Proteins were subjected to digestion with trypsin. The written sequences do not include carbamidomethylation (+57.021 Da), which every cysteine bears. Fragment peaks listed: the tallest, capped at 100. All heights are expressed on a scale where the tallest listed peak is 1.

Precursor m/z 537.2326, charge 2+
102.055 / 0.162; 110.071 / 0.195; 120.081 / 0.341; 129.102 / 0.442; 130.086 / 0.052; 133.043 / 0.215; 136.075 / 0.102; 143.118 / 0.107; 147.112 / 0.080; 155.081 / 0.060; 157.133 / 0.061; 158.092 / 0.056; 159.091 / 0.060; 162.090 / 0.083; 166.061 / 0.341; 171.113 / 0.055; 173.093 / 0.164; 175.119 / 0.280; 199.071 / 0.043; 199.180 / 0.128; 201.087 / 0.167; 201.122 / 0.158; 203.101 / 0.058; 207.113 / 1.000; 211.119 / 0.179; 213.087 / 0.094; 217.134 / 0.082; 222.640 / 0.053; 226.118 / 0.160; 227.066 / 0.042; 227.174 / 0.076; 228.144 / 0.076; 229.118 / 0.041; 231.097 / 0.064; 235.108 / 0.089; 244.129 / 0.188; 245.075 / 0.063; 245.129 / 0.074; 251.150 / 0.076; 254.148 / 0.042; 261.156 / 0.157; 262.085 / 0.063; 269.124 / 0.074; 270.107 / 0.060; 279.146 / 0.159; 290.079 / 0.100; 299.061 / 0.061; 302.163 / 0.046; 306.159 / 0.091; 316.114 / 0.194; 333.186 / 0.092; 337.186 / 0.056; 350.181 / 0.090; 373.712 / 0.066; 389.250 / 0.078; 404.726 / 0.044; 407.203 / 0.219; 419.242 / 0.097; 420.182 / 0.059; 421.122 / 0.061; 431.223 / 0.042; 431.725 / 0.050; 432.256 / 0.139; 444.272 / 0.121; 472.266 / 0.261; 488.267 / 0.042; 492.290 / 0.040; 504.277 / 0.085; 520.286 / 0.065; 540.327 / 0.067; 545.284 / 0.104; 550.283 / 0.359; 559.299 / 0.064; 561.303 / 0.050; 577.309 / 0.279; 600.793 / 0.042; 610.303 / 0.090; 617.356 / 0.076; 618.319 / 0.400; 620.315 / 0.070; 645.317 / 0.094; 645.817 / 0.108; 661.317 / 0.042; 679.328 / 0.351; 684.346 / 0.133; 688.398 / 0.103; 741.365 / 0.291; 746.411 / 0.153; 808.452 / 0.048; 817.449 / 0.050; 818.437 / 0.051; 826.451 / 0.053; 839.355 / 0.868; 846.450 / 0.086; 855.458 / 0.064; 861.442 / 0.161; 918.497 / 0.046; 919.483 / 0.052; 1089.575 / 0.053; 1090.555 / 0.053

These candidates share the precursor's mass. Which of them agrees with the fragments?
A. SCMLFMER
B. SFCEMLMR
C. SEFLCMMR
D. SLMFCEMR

The answer is B.

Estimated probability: 0.99
Peak labels: E immonium at 102.055 | F immonium at 120.081 | C(cam) immonium at 133.043 | y1-17 at 158.092 | y1 at 175.119 | a2 at 207.113 | b2 at 235.108 | y2 at 306.159 | y3 at 419.242 | y6^2+ at 420.182 | CEM internal at 421.122 | y4 at 550.283 | y5-18 at 661.317 | y5 at 679.328 | y6 at 839.355
Further peaks fit a co-eluting peptide: ARPFPDGLAEDIDKGEVSAR (4+, m/z 536.52): b2 at 228.144 | y3 at 333.186 | y4 at 432.256 | b4 at 472.266 | y6 at 618.319 | b6 at 684.346 | b7 at 741.365 | y7 at 746.411 | y8 at 861.442